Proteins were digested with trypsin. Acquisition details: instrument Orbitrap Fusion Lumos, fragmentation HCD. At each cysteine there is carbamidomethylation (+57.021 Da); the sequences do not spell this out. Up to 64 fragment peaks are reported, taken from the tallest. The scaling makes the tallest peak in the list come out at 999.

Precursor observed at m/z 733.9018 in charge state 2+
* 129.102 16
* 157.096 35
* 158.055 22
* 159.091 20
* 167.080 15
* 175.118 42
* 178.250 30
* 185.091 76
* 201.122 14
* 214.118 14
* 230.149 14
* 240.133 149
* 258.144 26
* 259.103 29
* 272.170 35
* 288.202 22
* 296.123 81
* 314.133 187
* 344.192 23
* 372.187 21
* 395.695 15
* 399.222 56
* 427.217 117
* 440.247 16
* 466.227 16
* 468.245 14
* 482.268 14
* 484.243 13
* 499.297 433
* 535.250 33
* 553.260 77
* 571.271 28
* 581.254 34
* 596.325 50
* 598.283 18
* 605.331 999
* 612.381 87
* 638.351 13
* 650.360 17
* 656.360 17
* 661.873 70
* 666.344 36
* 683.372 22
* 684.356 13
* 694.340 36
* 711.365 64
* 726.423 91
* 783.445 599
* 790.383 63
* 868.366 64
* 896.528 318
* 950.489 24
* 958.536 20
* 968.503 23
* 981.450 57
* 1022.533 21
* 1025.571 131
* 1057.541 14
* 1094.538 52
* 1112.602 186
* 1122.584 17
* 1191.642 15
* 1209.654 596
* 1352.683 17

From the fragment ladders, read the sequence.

The neutral mass of the precursor (m/z 733.9018, 2+) is 1465.789 Da.

We read the y series from the C-terminus, starting from water plus a proton (19.018):
y1 175.118: +156.100 = R
y2 288.202: +113.084 = L/I
y4 499.297: +211.095 = possibly N + P
y5 612.381: +113.084 = L/I
y6 726.423: +114.042 = N
y7 783.445: +57.022 = G
y8 896.528: +113.083 = L/I
y9 1025.571: +129.043 = E
y10 1112.602: +87.031 = S
y11 1209.654: +97.052 = P
MH+ minus the last y ion: 257.14 = possibly E + K, or R + T

Here is the b series, read from the N-terminus and starting from a proton (1.007):
b(n) 258.144: +257.137 = possibly E + K, or R + T
b(n) 571.271: +313.127 = unidentified residues
b(n) 684.356: +113.085 = L/I
b(n) 968.503: +284.147 = possibly F + H, or Q + R

Partial sequence: <257.137>PSELGNL<211.095>LR. Mass does not tell L from I, so L stands for either.

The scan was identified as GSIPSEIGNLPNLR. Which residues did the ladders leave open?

Gap 257.137 -> GSI (257.138)
Gap 211.095 -> PN (211.096)
The whole peptide comes to 1465.789 Da, against 1465.789 measured.

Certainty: high, 99%
Matched peaks: [(157.096, "internal PS-CO"), (167.080, "internal PS-H2O"), (175.118, "y1"), (185.091, "internal PS"), (201.122, "internal SI"), (230.149, "a3"), (240.133, "b3-H2O"), (258.144, "b3"), (288.202, "y2"), (296.123, "internal PSE-H2O"), (314.133, "internal PSE"), (427.217, "internal IPSE"), (482.268, "y4-NH3"), (499.297, "y4"), (553.260, "b6-H2O"), (571.271, "b6"), (596.325, "y11-H2O^2"), (598.283, "internal PSEIGN"), (605.331, "y11^2"), (612.381, "y5"), (656.360, "a7"), (661.873, "y12^2"), (666.344, "b7-H2O"), (684.356, "b7"), (726.423, "y6"), (783.445, "y7"), (896.528, "y8"), (950.489, "b10-H2O"), (968.503, "b10"), (1025.571, "y9"), (1112.602, "y10"), (1191.642, "y11-H2O"), (1209.654, "y11")]